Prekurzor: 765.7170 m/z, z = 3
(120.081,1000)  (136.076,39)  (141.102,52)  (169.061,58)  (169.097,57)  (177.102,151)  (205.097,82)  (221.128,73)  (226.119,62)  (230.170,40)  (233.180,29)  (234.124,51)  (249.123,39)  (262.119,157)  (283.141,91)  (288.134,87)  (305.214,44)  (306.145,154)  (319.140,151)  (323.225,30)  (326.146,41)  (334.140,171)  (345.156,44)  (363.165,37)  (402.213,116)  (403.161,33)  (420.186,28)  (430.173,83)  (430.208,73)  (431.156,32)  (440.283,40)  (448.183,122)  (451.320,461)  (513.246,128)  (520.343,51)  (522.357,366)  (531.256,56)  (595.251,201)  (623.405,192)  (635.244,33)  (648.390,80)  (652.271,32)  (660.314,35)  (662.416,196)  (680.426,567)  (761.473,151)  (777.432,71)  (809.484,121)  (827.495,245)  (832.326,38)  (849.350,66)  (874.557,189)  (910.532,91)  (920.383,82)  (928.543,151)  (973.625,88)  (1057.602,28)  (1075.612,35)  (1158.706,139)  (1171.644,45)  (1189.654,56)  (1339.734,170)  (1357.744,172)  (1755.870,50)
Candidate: (ac)-SGFNFGGTGAPAGGFTFGTAK(tmtpro) 99%
Chemical formula: C99[13C]7H152N24[15N]2O31
Precursor mass error: -0.0 ppm
Share of listed intensity explained: 80%
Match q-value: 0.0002
From protein: Nuclear pore glycoprotein p62 (Nup62, P17955)
Position in protein: 2-22
Organism: Rattus norvegicus
Neutral mass: 2294.129 Da
Peak labels:
  120.081 imm. F
  141.102 internal AP-CO
  169.061 b2-H2O
  169.097 internal AP
  177.102 internal GF-CO
  205.097 internal GF
  221.128 internal FT-CO
  226.119 internal GAP
  234.124 internal FN-CO
  249.123 internal FT
  262.119 internal FN
  283.141 internal PAGG
  305.214 tag ion
  306.145 a3
  319.140 internal GFN
  334.140 b3
  363.165 internal FGGT
  420.186 a4
  430.173 b4-H2O
  430.208 internal PAGGF
  431.156 b4-NH3
  448.183 b4
  451.320 y1
  522.357 y2
  531.256 internal PAGGFT
  595.251 b5
  623.405 y3
  635.244 b6-NH3
  652.271 b6
  662.416 y4-H2O
  680.426 y4
  809.484 y5-H2O
  827.495 y5
  849.350 b9-H2O
  910.532 y6-H2O
  920.383 b10-H2O
  928.543 y6
  1057.602 y7-H2O
  1075.612 y7
  1171.644 y9-H2O
  1189.654 y9
  1339.734 y11-H2O
  1357.744 y11

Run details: Sample source (organism): Rattus norvegicus. Recorded for this sample: material: hippocampus; time: aged (70 weeks old at start); tmt mix: ethanol gavage and water gavage rats; fraction: 9. Protease: trypsin. MS instrument: Q Exactive HF.